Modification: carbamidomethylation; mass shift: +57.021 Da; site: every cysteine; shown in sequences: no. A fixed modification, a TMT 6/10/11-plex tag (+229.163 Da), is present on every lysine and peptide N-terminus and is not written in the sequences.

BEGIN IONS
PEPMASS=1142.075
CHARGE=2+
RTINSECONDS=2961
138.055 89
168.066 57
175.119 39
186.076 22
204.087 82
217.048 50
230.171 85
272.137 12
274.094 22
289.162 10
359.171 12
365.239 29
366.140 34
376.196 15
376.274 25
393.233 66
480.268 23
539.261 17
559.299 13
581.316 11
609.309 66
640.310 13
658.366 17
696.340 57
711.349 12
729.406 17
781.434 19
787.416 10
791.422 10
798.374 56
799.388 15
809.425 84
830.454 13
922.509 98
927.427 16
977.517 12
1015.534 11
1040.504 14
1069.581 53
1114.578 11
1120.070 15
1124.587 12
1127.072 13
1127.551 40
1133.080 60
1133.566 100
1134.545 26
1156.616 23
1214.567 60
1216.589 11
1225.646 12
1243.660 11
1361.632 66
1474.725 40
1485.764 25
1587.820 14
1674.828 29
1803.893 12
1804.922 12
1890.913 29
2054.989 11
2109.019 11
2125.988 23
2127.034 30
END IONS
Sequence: YSESLLFSSLESATYSNR (0.99)
Modifications: only the fixed ones; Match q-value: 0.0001; Source protein: Mitochondrial import receptor subunit TOM34 (Tomm34, Q3KRD5); Observed mass: 2282.135 Da; Order not fixed by the main ion series: none
Assignments: y1 (175.12); tag ion (230.17); y2-NH3 (272.14); y2 (289.16); y3-NH3 (359.17); a1 (365.24); y3 (376.20); b1 (393.23); b2 (480.27); y4 (539.26); a3 (581.32); b3 (609.31); y5 (640.31); b4 (696.34); y6 (711.35); a5 (781.43); b5-H2O (791.42); y7 (798.37); b5 (809.43); b6 (922.51); y8 (927.43); y9 (1040.50); b7 (1069.58); y10 (1127.55); precursor-H2O^2 (1133.08); precursor-NH3^2 (1133.57); b8 (1156.62); y11 (1214.57); b9-H2O (1225.65); b9 (1243.66); y12 (1361.63); y13 (1474.73); b11 (1485.76); y14 (1587.82); y15 (1674.83); y16 (1803.89); y17 (1890.91); b17 (2109.02)

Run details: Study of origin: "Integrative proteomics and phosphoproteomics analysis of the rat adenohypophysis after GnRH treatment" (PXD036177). Taxonomy: Rattus norvegicus. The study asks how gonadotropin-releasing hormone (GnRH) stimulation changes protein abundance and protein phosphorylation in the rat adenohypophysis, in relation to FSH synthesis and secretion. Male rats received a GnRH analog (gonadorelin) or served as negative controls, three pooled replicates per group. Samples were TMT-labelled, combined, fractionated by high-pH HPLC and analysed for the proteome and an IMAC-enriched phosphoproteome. Sample conditions: material: adenohypophysis; multiplexed conditions: negative control and GnRH (gonadorelin) treated. The digest was prepared with trypsin. Tandem mass spectra were obtained on Q Exactive HF by means of HCD fragmentation.